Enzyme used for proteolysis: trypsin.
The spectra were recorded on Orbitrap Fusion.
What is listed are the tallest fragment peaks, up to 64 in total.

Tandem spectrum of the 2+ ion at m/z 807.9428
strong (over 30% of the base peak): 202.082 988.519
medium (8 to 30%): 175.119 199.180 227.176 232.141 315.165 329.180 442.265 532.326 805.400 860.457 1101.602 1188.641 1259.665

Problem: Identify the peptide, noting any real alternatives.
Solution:
1. LLEASLGAGEAAPLFR (99%)

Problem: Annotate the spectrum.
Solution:
mz,ion
175.119,y1
199.180,a2
227.176,b2
329.180,internal ASLG
532.326,y4
860.457,y8
988.519,y10
1101.602,y11
1188.641,y12
1259.665,y13

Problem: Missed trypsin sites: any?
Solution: No, none.